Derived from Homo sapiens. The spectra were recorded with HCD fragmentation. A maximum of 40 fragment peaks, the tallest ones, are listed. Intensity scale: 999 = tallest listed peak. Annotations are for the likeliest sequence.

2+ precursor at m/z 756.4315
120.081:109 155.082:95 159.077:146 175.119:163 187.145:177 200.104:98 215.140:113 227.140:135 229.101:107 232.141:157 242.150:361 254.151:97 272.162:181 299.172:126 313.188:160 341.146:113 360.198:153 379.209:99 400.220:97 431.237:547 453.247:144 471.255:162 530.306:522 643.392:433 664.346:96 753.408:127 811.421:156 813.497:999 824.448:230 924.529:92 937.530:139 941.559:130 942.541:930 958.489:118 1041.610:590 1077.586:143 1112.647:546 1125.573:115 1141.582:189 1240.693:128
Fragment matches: 159.077 is b2+, 175.119 is y1+, 200.104 is int(QA), 232.141 is y2+, 242.150 is int(LQ), 254.151 is b3-H2O+, 272.162 is b3+, 299.172 is int(QAV), 313.188 is int(ALQ), 360.198 is y3+, 400.220 is b4+, 431.237 is y4+, 453.247 is b5-H2O+, 471.255 is b5+, 530.306 is y5+, 643.392 is y6+, 813.497 is y8+, 942.541 is y9+, 1041.610 is y10+, 1112.647 is y11+, 1240.693 is y12+
Leading candidate: SALQAVQ[Deamidated]GLLVAQGR
Probability: 99%
Alternatives: nothing close
Formula: C65H114N20O21
Bond coverage: 12 of 14
Protein match: Angiotensinogen (AGT, P01019)
Protein positions: 173-187
Taxon: Homo sapiens
Neutral mass: 1510.848 Da
Probable second peptide in the scan: AAMVGM[Oxidation]LANFLGFR, 2+, precursor 757.39. Ions: 379.209 is y3+, 753.408 is y6+, 824.448 is y7+, 937.530 is y8+, 1141.582 is y10+